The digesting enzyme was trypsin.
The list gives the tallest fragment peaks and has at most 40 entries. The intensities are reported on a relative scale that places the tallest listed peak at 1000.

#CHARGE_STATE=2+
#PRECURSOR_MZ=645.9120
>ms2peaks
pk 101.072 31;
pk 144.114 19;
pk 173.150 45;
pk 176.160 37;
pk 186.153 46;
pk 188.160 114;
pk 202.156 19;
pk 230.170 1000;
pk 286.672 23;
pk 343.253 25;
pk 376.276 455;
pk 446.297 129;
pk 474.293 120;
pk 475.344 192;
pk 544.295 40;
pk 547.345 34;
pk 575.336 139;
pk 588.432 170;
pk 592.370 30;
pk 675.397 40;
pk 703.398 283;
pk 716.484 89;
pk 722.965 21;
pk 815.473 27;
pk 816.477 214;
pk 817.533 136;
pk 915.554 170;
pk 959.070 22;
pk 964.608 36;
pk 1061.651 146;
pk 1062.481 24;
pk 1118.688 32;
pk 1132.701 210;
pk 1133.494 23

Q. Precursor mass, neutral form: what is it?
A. M = (m/z − 1.00728) × 2 = 1289.809 Da.

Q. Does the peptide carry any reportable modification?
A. Yes, it is modified: a TMT 6/10/11-plex tag on the N-terminus and a TMT 6/10/11-plex tag on K7.

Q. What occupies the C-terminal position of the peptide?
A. K = lysine.

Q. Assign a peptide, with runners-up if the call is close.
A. (tmt)-PFTQLVK(tmt) - confident

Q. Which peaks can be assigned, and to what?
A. 101.072 [immonium Q] | 230.170 [tag ion] | 376.276 [y1] | 446.297 [a2] | 474.293 [b2] | 475.344 [y2] | 547.345 [a3] | 575.336 [b3] | 588.432 [y3] | 703.398 [b4] | 716.484 [y4] | 816.477 [b5] | 817.533 [y5] | 915.554 [b6] | 964.608 [y6]